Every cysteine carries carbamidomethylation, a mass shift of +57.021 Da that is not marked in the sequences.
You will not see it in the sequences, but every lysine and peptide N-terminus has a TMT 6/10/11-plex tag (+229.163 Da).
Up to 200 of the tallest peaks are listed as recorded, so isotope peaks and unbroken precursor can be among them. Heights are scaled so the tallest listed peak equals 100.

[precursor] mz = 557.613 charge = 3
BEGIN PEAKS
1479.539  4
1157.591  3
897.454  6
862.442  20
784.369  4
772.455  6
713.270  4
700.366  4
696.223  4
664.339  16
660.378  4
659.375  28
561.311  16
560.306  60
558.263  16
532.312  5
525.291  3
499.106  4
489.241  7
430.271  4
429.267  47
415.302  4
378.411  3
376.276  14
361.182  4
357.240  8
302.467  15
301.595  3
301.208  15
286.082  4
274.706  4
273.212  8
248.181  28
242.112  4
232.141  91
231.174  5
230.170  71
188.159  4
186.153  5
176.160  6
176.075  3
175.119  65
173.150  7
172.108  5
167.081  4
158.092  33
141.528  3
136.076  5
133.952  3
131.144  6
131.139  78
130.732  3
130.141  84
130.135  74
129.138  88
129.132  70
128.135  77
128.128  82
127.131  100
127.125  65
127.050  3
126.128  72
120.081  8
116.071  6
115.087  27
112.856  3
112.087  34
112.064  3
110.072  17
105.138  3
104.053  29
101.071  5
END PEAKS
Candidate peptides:
1) AQMVLSRS[Phospho]QEGR (leaning, 65%)
2) AQMVLS[Phospho]RSQEGR (doubtful, 35%)
Too few site-determining ions to place the modification firmly.
From protein: Protein scribble homolog (SCRIB, Q14160)
Species: Homo sapiens
Identified fragments for the leading candidate: Q immonium (101.071), M immonium (104.053), R-NH3 immonium (112.087), tag reporter (126.128), tag reporter (127.125), tag reporter (127.131), tag reporter (128.128), tag reporter (128.135), tag reporter (129.132), tag reporter (129.138), tag reporter (130.135), tag reporter (130.141), tag reporter (131.139), tag reporter (131.144), y1-NH3 (158.092), y1 (175.119), whole tag (230.170), whole tag isotope (231.174), y2 (232.141), a1 (273.212), b1 (301.208), y3 (361.182), b2 (429.267), b2 isotope (430.271), y4 (489.241), a3 (532.312), b3 (560.306), b3 isotope (561.311), b4 (659.375), b4 isotope (660.378), b5 (772.455)

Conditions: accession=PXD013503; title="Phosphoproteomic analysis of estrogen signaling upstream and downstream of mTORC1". Organism: Homo sapiens. The sample: strain: MCF-7; material: cells; mixed conditions: estrogen; estrogen plus rapamycin. The measurements were made on Q Exactive.